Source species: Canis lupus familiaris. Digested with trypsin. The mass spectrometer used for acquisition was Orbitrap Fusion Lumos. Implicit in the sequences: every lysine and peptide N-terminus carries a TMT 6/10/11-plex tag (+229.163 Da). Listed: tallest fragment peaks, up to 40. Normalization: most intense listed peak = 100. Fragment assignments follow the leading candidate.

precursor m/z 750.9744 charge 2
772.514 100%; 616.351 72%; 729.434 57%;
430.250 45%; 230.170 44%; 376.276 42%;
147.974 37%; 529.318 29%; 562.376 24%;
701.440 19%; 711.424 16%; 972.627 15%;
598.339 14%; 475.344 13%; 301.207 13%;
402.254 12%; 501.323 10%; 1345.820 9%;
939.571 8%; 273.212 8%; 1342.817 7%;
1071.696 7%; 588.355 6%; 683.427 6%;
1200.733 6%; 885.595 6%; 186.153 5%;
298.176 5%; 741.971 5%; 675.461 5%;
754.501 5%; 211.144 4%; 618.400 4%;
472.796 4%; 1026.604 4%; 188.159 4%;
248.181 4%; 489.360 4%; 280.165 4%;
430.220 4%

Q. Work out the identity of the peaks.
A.
mz,ion
376.276,y1
475.344,y2
562.376,y3
675.461,y4
772.514,y5
885.595,y6
972.627,y7
1071.696,y8
1200.733,y9
301.207,b1
430.250,b2
529.318,b3
616.351,b4
729.434,b5
939.571,b7
1026.604,b8
754.501,y5-18
598.339,b4-18
711.424,b5-18
273.212,a1
402.254,a2
501.323,a3
588.355,a4
701.440,a5
741.971,parent-18(2+)
211.144,int(IP)
280.165,int(SIP-18)
298.176,int(SIP)
230.170,tag ion

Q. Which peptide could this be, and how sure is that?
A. AEVSIPLSVK
Probability: 99%